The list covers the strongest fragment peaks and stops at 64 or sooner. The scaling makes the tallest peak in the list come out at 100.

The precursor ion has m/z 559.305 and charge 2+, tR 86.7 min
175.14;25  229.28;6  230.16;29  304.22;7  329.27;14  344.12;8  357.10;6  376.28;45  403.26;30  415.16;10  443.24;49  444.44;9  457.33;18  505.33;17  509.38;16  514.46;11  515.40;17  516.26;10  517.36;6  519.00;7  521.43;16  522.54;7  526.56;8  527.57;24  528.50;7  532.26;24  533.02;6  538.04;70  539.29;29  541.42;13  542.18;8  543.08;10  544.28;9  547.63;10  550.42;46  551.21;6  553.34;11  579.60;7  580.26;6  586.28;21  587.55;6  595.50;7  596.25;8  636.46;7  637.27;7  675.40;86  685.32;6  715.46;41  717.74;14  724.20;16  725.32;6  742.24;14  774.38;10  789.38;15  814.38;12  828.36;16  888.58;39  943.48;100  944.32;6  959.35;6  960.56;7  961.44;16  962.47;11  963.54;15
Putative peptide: [TMT6plex]-VQEEIDR
ID confidence: 85%
Also possible: [TMT6plex]-VQEELDR - 10%
The sequence fits with Ile and with Leu.
Mods: a TMT 6/10/11-plex tag on the N-terminus
Chemical formula: C44[13C]4H81N12[15N]O17
Calculated monoisotopic mass: 1116.5978 Da
Explained intensity: 31%
Cleavages seen: 6 of 6
Measured neutral mass: 1116.595 Da
Peak identities, assuming the first:
175.14	y1+
329.27	b1+
403.26	y3+
457.33	b2+
532.26	y4+
550.42	prec-H2O++
586.28	b3+
715.46	b4+
789.38	y6+
828.36	b5+
943.48	b6+
944.32	b6+ 13C

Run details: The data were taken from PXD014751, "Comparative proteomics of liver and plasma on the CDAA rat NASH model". Sample organism: Rattus norvegicus. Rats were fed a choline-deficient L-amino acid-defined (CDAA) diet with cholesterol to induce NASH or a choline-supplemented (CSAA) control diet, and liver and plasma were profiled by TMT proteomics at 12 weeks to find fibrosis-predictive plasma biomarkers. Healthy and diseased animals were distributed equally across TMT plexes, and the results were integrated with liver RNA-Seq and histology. Sample conditions: strain: Han Wistar (RjHan:WI); time: 12 weeks on diet; diet: CDAA and CSAA animals mixed in one TMT plex. Peptides were generated by digestion with trypsin. Run on Orbitrap Fusion Lumos, fragmented with CID. Fragment tolerance: 0.5 m/z.